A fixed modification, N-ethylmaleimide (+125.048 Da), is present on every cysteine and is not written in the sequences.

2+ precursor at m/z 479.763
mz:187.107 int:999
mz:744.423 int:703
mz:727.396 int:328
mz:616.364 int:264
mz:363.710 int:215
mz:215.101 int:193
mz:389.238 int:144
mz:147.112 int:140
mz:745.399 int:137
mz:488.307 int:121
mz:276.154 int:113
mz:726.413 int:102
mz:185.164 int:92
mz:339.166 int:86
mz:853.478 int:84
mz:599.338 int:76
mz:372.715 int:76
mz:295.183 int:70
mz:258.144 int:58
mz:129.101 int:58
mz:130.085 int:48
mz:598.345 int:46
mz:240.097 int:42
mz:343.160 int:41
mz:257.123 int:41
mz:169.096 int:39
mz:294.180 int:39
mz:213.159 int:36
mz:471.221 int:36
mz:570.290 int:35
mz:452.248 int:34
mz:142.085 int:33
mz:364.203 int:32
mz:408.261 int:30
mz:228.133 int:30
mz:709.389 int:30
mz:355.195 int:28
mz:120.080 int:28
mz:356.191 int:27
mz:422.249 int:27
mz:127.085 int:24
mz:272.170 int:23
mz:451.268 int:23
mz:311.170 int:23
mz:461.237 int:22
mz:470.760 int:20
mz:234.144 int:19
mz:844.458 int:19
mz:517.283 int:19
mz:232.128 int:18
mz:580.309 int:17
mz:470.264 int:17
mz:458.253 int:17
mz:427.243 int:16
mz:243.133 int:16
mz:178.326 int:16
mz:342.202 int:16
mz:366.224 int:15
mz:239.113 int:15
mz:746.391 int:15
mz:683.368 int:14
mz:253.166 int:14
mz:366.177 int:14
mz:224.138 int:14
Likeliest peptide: DVQQVLEK
Confidence in the match: 99%
Mods: none
Formula: C41H71N11O15
Calculated mass: 957.5131 Da
Backbone bonds with an ion: 7 of 7
Order not fixed by the main ion series: none
What each peak is: {"y(1)-H2O": 129.10, "y(1)-NH3": 130.09, "y(1)": 147.11, "int. VL-CO": 185.16, "a(2)": 187.11, "int. VL": 213.16, "b(2)": 215.10, "int. VQ": 228.13, "int. LE": 243.13, "int. QQ": 257.12, "y(2)-H2O": 258.14, "y(2)": 276.15, "int. VLE": 342.20, "b(3)": 343.16, "int. VQQ": 356.19, "y(6)-H2O^2": 363.71, "y(6)-NH3^2": 364.20, "y(6)^2": 372.72, "y(3)": 389.24, "y(7)^2": 422.25, "precursor-H2O^2": 470.76, "b(4)": 471.22, "y(4)": 488.31, "b(5)": 570.29, "y(5)-NH3": 599.34, "y(5)": 616.36, "b(6)": 683.37, "y(6)-H2O": 726.41, "y(6)-NH3": 727.40, "y(6)": 744.42}

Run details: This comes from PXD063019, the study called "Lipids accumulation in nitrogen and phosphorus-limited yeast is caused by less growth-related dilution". Organisms in this study: Yarrowia lipolytica and Rhodotorula toruloides. Sample conditions: strain: IFO0880; material: cells; method: label-free data-dependent acquisition, Orbitrap Fusion Lumos. The digestion used trypsin. Fragment ions were generated by HCD.